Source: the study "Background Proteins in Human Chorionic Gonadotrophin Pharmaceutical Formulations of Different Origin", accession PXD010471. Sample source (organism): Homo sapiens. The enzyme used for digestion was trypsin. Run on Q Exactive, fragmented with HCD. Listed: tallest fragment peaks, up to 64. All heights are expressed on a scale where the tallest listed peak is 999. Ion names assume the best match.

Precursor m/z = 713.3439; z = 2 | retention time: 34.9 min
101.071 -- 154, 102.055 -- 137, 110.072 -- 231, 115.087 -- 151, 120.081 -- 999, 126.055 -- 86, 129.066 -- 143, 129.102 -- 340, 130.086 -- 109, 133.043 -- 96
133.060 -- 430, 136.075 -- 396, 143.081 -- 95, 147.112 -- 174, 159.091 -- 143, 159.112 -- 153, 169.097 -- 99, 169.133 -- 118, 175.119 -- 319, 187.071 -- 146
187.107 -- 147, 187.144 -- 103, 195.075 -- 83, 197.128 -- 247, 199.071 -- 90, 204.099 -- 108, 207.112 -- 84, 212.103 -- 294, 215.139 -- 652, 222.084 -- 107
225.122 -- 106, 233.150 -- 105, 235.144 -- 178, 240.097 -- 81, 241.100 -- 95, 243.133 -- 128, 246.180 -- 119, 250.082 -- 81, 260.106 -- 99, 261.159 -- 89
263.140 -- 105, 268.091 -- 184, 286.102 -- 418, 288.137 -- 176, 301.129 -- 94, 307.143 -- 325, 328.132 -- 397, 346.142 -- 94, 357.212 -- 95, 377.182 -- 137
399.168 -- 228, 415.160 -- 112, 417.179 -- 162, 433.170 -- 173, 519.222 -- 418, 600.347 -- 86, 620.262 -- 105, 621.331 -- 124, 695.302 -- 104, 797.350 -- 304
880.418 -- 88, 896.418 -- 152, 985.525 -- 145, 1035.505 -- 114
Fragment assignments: 102.055 a1 | 120.081 Imm-F | 129.102 y1-18 | 130.086 y1-17 | 147.112 y1 | 215.139 a2 | 225.122 b2-18 | 243.133 b2 | 246.180 y2 | 288.137 internal ICA | 328.132 b3-18 | 346.142 b3 | 357.212 y3-18 | 399.168 b4-18 | 417.179 b4 | 797.350 y7 | 896.418 y8
Sequences that fit:
1. EICALVGFCDEVK - firm
Modified residues: none; Molecular formula: C62H100N14O20S2; Calculated mass: 1424.6680 Da; Mass error: +3.7 ppm; Intensity explained: 37%; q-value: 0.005; From protein: Prosaposin (PSAP, P07602); Location: 263-275; Observed mass: 1424.673 Da